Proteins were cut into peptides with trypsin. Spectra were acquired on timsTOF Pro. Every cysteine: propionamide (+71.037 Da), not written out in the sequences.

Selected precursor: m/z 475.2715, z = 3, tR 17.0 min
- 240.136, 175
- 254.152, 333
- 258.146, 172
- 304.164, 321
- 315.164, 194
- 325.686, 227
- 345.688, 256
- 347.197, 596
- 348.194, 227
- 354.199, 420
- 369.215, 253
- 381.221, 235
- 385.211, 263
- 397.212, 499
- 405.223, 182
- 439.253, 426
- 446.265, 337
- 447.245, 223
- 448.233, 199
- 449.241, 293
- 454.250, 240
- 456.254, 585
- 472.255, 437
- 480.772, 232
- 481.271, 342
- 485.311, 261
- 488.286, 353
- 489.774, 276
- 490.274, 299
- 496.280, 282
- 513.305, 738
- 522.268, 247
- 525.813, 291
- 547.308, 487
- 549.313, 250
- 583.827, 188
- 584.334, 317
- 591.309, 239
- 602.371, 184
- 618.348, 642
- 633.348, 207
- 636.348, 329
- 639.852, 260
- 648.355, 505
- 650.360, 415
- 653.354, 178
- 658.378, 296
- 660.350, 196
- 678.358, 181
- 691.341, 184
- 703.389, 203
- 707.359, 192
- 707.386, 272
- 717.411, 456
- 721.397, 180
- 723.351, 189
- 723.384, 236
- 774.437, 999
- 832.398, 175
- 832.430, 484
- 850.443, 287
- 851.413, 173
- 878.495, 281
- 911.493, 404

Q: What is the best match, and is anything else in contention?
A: KEGVVHGVATVAEK (secure)

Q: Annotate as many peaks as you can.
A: 240.136 [b2-H2O] | 258.146 [b2] | 315.164 [b3] | 325.686 [b6^2] | 345.688 [b7-NH3^2] | 347.197 [y3] | 354.199 [b7^2] | 385.211 [EGVV internal] | 397.212 [b4-NH3] | 439.253 [b9^2] | 446.265 [y4] | 447.245 [y9-H2O^2] | 456.254 [y9^2] | 480.772 [b10-H2O^2] | 485.311 [a5] | 489.774 [b10^2] | 490.274 [b10^2+i] | 496.280 [b5-NH3] | 513.305 [b5] | 547.308 [y5] | 583.827 [y12^2] | 618.348 [y6] | 633.348 [b6-NH3] | 648.355 [y13^2] | 650.360 [b6] | 707.386 [b7] | 717.411 [y7] | 774.437 [y8] | 911.493 [y9]